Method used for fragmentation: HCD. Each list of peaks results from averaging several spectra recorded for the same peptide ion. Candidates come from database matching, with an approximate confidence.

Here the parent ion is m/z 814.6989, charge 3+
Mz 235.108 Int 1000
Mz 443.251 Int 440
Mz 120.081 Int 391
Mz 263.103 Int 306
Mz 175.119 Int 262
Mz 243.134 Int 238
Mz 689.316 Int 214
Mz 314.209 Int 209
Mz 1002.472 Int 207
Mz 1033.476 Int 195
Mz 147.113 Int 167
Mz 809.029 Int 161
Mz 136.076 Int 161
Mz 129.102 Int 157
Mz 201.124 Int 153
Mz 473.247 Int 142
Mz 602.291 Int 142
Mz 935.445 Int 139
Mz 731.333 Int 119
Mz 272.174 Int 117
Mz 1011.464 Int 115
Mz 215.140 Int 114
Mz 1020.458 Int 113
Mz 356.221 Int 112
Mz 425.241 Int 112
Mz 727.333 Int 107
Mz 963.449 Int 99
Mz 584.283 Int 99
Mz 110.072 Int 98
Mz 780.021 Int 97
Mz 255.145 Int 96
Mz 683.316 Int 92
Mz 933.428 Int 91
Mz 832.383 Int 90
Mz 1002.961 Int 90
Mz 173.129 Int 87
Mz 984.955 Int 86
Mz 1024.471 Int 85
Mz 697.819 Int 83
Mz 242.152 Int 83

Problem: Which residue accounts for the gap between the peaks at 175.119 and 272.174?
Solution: The step is 97.055; proline (P) has residue mass 97.053 and matches it.

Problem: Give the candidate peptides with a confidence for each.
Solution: DFNPSGIILSGGPESTTEENSPR with a potassium ion in place of a proton (+37.956 Da); the site is not settled
P(correct): 99%
Lower-ranked matches: none in contention

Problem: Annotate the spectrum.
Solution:
- 175.119: y1
- 272.174: y2
- 473.247: y4
- 602.291: y5
- 832.383: y7
- 933.428: y8
- 1020.458: y9
- 984.955: y19++
- 1033.476: y20++
- 689.316: y20+++
- 727.333: y21+++
- 263.103: b2
- 731.333: b7
- 255.145: y2-NH3
- 584.283: y5-H2O
- 1024.471: y20-H2O++
- 235.108: a2
- 809.029: precursor-NH3+++
- 173.129: int LS-CO
- 201.124: int LS
- 314.209: int ILS
- 120.081: imm. F